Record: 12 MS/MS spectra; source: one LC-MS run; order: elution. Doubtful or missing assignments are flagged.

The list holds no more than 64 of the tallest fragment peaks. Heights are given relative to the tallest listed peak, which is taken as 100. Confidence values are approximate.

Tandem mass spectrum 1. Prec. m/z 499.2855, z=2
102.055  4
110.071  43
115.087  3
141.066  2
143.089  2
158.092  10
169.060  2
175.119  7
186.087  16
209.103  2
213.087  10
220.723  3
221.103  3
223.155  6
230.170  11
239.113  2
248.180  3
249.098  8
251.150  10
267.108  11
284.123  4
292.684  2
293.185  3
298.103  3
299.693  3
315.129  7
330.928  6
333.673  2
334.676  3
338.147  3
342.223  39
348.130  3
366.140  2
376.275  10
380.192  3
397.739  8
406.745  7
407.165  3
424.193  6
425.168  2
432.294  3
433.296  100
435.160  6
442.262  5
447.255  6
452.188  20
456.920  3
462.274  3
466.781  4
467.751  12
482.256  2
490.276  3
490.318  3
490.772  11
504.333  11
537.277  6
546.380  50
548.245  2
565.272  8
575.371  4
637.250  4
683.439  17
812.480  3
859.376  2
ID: NAEHLGK[+229.1629]
ID confidence: high, 99%
Precursor mass error: +0.9 ppm
Observed mass: 996.556 Da
Residues whose order the peaks leave open: none
Fragment ions: 102.055 E immonium, 110.071 H immonium, 158.092 a2, 169.060 b2-17, 186.087 b2, 223.155 HL-28 internal, 230.170 tag ion, 239.113 EH-28 internal, 249.098 EH-18 internal, 251.150 HL internal, 267.108 EH internal, 298.103 b3-17, 315.129 b3, 338.147 AEH internal, 342.223 y4^2, 376.275 y1, 380.192 EHL internal, 397.739 y5-18^2, 406.745 y5^2, 424.193 a4, 433.296 y2, 435.160 b4-17, 442.262 y6^2, 452.188 b4, 490.276 precursor-18^2, 490.772 precursor-17^2, 537.277 a5, 546.380 y3, 548.245 b5-17, 565.272 b5, 683.439 y4, 812.480 y5

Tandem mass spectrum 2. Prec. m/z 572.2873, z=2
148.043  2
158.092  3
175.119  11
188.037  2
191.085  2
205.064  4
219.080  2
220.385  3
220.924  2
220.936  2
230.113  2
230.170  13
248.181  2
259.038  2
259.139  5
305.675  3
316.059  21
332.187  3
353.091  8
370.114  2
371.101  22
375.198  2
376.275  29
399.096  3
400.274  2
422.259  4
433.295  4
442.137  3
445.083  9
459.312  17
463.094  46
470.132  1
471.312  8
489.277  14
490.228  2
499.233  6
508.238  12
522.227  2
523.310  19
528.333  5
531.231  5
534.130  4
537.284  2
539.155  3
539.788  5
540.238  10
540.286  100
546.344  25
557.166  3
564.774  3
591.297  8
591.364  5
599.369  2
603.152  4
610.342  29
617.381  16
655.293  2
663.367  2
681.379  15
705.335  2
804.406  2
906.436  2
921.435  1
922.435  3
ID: no reliable match
Observed mass: 1142.560 Da

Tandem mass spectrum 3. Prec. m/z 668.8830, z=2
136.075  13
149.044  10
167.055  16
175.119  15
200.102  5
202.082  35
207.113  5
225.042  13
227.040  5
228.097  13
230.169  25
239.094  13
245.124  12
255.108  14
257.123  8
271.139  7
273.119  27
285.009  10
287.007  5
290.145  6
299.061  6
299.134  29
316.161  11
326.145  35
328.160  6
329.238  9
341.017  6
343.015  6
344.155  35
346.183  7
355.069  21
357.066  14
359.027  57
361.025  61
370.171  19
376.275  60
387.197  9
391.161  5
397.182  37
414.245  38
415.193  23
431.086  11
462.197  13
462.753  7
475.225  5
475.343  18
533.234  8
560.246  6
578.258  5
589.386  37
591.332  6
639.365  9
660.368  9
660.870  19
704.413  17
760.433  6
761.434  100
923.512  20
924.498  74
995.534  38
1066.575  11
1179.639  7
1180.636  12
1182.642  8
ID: no confident match
Observed mass: 1335.751 Da

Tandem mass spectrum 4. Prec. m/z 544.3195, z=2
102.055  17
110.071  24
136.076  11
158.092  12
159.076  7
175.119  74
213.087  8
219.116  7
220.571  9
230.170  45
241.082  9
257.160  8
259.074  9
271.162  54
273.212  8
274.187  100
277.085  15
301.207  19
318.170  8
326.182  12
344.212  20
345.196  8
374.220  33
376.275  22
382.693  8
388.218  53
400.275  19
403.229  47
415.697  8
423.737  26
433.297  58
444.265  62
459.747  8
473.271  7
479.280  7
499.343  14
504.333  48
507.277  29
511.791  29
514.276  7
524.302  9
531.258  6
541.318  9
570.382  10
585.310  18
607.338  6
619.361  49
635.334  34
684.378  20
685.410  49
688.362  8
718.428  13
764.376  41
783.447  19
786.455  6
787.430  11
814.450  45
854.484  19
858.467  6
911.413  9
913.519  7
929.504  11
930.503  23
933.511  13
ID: [+229.1629]-AVVADEVR
ID confidence: high, 99%
Precursor mass error: +0.8 ppm
Observed mass: 1086.624 Da
Cleavage: one end was not made by the enzyme
Residues whose order the peaks leave open: none
Fragment ions: 102.055 E immonium, 158.092 y1-17, 175.119 y1, 230.170 tag ion, 257.160 y2-17, 273.212 a1, 274.187 y2, 301.207 b1, 400.275 b2, 403.229 y3, 499.343 b3, 570.382 b4, 685.410 b5, 688.362 y6, 786.455 a6, 787.430 y7, 814.450 b6, 913.519 b7

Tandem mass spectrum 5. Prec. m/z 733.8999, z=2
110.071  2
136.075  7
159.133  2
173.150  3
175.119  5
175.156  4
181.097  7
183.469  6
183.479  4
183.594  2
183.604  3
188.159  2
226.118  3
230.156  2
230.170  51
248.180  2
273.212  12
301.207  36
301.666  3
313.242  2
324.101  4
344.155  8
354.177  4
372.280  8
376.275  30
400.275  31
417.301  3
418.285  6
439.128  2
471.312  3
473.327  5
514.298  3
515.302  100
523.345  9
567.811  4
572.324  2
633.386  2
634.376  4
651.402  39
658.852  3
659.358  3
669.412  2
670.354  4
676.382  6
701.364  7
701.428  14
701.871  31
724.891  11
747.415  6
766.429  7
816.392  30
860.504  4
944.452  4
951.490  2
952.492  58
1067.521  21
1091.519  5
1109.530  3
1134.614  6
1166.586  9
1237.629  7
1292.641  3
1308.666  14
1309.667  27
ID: [+229.1629]-AVN[+0.9840]GEDQFK[+229.1629]
ID confidence: high, 99%
Precursor mass error: +2.3 ppm
Observed mass: 1465.785 Da
Residues whose order the peaks leave open: none
Fragment ions: 230.170 tag ion, 273.212 a1, 301.207 b1, 372.280 a2, 376.275 y1, 400.275 b2, 515.302 b3, 523.345 y2, 572.324 b4, 633.386 y3-18, 634.376 y3-17, 651.402 y3, 701.364 b5, 724.891 precursor-18^2, 766.429 y4, 816.392 b6, 944.452 b7, 952.492 y6, 1067.521 y7, 1091.519 b8, 1166.586 y8

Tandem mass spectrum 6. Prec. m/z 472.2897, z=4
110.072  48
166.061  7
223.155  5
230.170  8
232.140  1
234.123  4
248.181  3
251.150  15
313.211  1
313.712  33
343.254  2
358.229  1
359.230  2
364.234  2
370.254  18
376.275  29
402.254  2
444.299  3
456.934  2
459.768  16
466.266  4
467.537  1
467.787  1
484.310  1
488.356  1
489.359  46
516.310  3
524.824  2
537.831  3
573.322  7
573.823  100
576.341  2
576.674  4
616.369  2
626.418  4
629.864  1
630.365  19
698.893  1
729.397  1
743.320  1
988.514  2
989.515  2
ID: [+229.1629]-SK[+229.1629]EDLDIHLK[+229.1629] isolated at M+1
ID confidence: high, 99%
Observed mass: 1885.130 Da (M+1 peak)
Residues whose order the peaks leave open: S1-E3
Fragment ions: 110.072 H immonium, 223.155 IH-28 internal, 230.170 tag ion, 251.150 IH internal, 313.712 y3^2, 364.234 IHL internal, 370.254 y4^2, 376.275 y1, 402.254 b3^2, 459.768 b4^2, 466.266 b8^3, 467.537 precursor-18^4, 467.787 precursor-17^4, 484.310 y6^2, 489.359 y2, 516.310 b5^2, 573.823 b6^2, 626.418 y3, 630.365 b7^2, 698.893 b8^2

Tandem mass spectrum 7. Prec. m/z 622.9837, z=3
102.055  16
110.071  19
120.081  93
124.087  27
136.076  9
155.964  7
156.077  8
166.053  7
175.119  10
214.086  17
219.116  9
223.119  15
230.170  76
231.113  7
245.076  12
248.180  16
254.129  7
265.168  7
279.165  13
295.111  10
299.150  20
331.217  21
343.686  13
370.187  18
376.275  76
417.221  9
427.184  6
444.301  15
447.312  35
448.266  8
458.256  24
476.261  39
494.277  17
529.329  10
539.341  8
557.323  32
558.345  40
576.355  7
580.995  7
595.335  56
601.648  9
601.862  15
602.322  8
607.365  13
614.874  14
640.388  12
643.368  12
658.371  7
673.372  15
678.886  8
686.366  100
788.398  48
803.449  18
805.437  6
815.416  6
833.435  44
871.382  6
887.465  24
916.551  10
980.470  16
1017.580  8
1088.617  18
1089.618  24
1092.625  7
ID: [+229.1629]-NNVEFM[+15.9949]VDD[-18.0106]EAK[+229.1629]
ID confidence: medium, 65%
Alternatives: [+229.1629]-NNVEFM[+15.9949]VDDE[-18.0106]AK[+229.1629] (very low, 25%)
Localization is not certain.
Observed mass: 1865.929 Da
Fragment ions (first sequence): 102.055 E immonium, 120.081 F immonium, 230.170 tag ion, 295.111 FM[+15.9949] internal, 376.275 y1, 447.312 y2, 458.256 b2, 529.329 a3, 557.323 b3, 558.345 y3-18, 576.355 y3, 601.648 precursor-64^3, 658.371 a4, 673.372 y4, 686.366 b4, 788.398 y5, 805.437 a5, 815.416 b5-18, 833.435 b5, 887.465 y6, 980.470 b6

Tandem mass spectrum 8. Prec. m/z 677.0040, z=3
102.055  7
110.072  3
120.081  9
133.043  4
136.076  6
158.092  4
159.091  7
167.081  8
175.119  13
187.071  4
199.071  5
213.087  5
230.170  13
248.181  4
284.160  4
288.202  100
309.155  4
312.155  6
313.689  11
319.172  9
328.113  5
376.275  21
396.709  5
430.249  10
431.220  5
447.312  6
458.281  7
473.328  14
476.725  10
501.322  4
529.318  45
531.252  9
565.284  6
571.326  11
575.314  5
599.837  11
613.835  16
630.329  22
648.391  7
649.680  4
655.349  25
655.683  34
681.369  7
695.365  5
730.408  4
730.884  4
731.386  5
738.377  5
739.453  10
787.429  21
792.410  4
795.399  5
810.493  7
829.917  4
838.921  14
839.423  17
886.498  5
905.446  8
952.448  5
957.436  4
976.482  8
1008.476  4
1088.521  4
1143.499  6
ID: [+229.1629]-STM[+15.9949]LNC[+57.0215]VAGGFLPDSGR isolated at M+2
ID confidence: fairly high, 90%
Observed mass: 2027.990 Da (M+2 peak)
Residues whose order the peaks leave open: S1-M3, L4-N5, G9-L12, P13-D14, S15-G16
Fragment ions: 120.081 F immonium, 133.043 C(cam) immonium, 158.092 y1-17, 175.119 y1, 230.170 tag ion, 319.172 y3, 531.252 y5, 565.284 b3, 792.410 b5, 905.446 y9, 952.448 b6, 976.482 y10

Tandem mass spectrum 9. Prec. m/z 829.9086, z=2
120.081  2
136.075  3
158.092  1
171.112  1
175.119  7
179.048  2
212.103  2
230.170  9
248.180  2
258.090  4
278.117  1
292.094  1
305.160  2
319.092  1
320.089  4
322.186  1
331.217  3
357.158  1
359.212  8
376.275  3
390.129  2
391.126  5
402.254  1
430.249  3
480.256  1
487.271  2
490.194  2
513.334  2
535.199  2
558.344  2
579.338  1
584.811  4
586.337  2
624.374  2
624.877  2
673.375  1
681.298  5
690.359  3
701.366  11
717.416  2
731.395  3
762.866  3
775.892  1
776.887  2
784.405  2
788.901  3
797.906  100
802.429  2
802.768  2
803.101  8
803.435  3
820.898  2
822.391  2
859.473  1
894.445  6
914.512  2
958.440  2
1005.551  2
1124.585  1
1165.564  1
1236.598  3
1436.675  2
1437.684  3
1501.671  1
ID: [+229.1629]-EAGVDM[+15.9949]LW[+31.9898]GTFR
ID confidence: fairly high, 90%
Precursor mass error: +3.2 ppm
Observed mass: 1657.803 Da
Residues whose order the peaks leave open: M6-W8, G9-T10
Fragment ions: 120.081 F immonium, 158.092 y1-17, 175.119 y1, 230.170 tag ion, 305.160 y2-17, 322.186 y2, 331.217 a1, 359.212 b1, 402.254 a2, 430.249 b2, 480.256 y4, 487.271 b3, 558.344 a4, 586.337 b4, 673.375 a5, 681.298 y5-17, 701.366 b5, 784.405 b6-64, 797.906 precursor-64^2, 820.898 precursor-18^2, 894.445 y7-64, 958.440 y7, 1165.564 y10-64, 1236.598 y11-64

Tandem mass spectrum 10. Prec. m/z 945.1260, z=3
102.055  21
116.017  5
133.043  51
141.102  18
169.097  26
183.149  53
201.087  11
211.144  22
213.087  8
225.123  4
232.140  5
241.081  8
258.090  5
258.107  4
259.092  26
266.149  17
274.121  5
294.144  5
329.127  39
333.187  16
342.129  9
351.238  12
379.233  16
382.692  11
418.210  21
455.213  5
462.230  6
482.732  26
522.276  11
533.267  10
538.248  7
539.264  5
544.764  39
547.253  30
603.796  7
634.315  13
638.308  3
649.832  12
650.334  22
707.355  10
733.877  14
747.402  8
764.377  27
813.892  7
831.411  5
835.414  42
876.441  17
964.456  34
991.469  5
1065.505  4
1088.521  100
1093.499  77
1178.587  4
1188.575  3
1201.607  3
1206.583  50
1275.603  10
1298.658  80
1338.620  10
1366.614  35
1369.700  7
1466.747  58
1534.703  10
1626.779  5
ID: [+229.1629]-YEQGGAEELC[+57.0215]PAPIPDELTAETGR isolated at M+1
ID confidence: high, 99%
Observed mass: 2832.356 Da (M+1 peak)
Residues whose order the peaks leave open: Y1-E2, G23-R24
Fragment ions: 102.055 E immonium, 133.043 C(cam) immonium, 141.102 PA-28 internal, 169.097 PA internal, 183.149 PI-28 internal, 201.087 AE internal, 211.144 PI internal, 213.087 PD internal, 232.140 y2, 241.081 EE-18 internal, 258.090 C[+57.0215]P internal, 258.107 EQ internal, 259.092 EE internal, 266.149 PAP internal, 274.121 LC[+57.0215] internal, 329.127 C[+57.0215]PA internal, 333.187 y3, 342.129 PDE internal, 379.233 PAPI internal, 455.213 IPDE internal, 462.230 y4, 522.276 b2, 533.267 y5, 544.764 y10^2, 634.315 y6, 649.832 y12^2, 650.334 b3, 707.355 b4, 733.877 y14^2, 747.402 y7, 764.377 b5, 813.892 y15^2, 835.414 b6, 876.441 y8, 964.456 b7, 991.469 y9, 1065.505 a8, 1088.521 y10, 1093.499 b8, 1178.587 a9, 1188.575 b9-18, 1201.607 y11, 1206.583 b9, 1298.658 y12, 1338.620 a10, 1366.614 b10, 1369.700 y13, 1466.747 y14, 1534.703 b12, 1626.779 y15

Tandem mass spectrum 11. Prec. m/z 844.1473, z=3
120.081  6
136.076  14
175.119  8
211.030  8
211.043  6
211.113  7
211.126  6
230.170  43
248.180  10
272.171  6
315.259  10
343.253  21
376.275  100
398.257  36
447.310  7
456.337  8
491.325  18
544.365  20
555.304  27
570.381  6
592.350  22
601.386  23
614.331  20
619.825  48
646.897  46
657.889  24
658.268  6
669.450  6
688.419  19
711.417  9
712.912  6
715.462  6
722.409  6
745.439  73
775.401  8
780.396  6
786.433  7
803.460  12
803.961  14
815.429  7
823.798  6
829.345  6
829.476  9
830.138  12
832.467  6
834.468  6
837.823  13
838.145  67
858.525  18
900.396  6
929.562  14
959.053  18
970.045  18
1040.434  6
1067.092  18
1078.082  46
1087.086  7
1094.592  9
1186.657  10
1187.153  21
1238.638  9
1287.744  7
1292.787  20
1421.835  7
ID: [+229.1629]-IINVVGRPVDELGPIDTDK[+229.1629] and a sodium ion in place of a proton (+21.982 Da), position not fixed by the fragments
ID confidence: fairly high, 90%
Observed mass: 2529.420 Da
Fragment ions: 230.170 tag ion, 315.259 a1, 343.253 b1, 376.275 y1, 456.337 b2, 491.325 b7^2, 555.304 y8^2, 570.381 b3, 592.350 y3, 619.825 y9^2, 646.897 b10^2, 669.450 b4, 711.417 b11^2, 775.401 y12^2, 838.145 precursor-18^3, 970.045 b16^2, 1078.082 b18^2, 1094.592 y18^2, 1238.638 y9, 1292.787 b10, 1421.835 b11

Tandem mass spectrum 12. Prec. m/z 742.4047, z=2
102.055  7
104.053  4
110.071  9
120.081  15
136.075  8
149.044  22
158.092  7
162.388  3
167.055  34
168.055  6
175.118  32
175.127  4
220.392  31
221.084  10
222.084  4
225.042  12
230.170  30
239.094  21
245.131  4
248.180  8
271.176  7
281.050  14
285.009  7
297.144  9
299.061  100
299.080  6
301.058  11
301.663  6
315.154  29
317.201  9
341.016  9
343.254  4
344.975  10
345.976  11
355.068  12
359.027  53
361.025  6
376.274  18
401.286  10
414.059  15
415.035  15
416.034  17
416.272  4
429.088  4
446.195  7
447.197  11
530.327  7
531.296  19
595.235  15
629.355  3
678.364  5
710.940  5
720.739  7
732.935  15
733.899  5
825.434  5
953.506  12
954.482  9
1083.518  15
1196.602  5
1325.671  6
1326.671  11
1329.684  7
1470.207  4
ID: [+229.1629]-SVDFFEELLR
ID confidence: high, 99%
Precursor mass error: +1.8 ppm
Observed mass: 1482.795 Da
Cleavage: one end was not made by the enzyme
Residues whose order the peaks leave open: none
Fragment ions: 102.055 E immonium, 120.081 F immonium, 158.092 y1-17, 175.118 y1, 230.170 tag ion, 271.176 y2-17, 317.201 b1, 401.286 y3, 416.272 b2, 530.327 y4, 531.296 b3, 678.364 b4, 825.434 b5, 953.506 y7, 954.482 b6, 1083.518 b7, 1196.602 b8

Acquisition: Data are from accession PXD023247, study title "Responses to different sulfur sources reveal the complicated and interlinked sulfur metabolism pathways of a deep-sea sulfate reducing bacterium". Species sampled: Oceanidesulfovibrio marinus. Recorded for this sample: run type: fraction series; strain: CS1; material: cells. Proteolytic enzyme: trypsin. Instrument and fragmentation method: Q Exactive Plus, HCD.